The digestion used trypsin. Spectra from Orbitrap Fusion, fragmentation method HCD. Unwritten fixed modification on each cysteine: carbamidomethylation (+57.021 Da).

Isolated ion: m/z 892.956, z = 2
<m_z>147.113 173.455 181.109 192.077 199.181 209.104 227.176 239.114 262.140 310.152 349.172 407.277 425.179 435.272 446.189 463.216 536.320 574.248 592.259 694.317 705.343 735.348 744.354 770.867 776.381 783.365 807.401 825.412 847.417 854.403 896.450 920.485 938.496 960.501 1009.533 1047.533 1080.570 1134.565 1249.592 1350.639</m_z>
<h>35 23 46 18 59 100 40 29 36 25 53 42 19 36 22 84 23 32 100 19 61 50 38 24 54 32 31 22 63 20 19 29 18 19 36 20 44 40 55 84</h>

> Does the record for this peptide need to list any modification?
Modifications to report: none.

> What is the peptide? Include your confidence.
1) IIAHTDSSIAAIENSDK: 99%

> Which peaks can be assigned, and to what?
147.113 y1; 262.140 y2; 349.172 y3; 463.216 y4; 592.259 y5; 705.343 y6; 776.381 y7; 847.417 y8; 960.501 y9; 1047.533 y10; 1134.565 y11; 1249.592 y12; 1350.639 y13; 744.354 y14(2+); 227.176 b2; 435.272 b4; 536.320 b5; 825.412 b8; 938.496 b9; 1009.533 b10; 1080.570 b11; 446.189 y4-17; 574.248 y5-18; 735.348 y14-18(2+); 770.867 y15-18(2+); 807.401 b8-18; 920.485 b9-18; 199.181 a2; 407.277 a4; 181.109 internal AH-28; 209.104 internal AH; 239.114 internal HT; 310.152 internal AHT; 425.179 internal AHTD

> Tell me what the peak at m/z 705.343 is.
The peak at m/z 705.343 comes from y6, that is, the last 6 residues (IENSDK), charge 1+.